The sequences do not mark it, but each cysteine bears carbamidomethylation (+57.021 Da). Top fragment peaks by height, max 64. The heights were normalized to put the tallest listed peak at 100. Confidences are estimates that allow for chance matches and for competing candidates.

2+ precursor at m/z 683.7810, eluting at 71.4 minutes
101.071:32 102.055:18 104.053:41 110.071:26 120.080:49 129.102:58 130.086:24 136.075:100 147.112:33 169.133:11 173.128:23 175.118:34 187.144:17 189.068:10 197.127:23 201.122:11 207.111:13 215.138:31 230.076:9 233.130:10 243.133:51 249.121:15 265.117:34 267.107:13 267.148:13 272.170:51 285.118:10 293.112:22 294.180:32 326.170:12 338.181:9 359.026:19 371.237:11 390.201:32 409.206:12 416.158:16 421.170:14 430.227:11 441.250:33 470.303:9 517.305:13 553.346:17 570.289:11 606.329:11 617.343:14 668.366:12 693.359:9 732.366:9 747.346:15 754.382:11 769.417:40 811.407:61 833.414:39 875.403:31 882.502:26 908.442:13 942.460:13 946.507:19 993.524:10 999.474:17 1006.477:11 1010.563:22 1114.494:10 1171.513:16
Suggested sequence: MGDGMGAYM[+15.9949]VYR
Chance of being right: 90%
Other possibilities: none
Mods: oxidation on M9 | Molecular formula: C57H87N15O18S3 | Monoisotopic mass: 1365.5516 Da | Cleavages seen: 5 of 11 | Observed mass: 1365.547 Da | Residues the ladder does not order: M1-G2, D3-M5, G6-A7, Y8-V10
Peak assignments:
104.053 → imm M
136.075 → imm Y
175.118 → y1
189.068 → b2
338.181 → y2
747.346 → y5
754.382 → y6-CH4SO
811.407 → y7-CH4SO
875.403 → y7
1114.494 → y10-CH4SO
1171.513 → y11-CH4SO

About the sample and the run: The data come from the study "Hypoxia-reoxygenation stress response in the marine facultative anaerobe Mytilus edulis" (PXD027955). Source organism: Mytilus edulis. The protease here was trypsin. The instrument used was Q Exactive.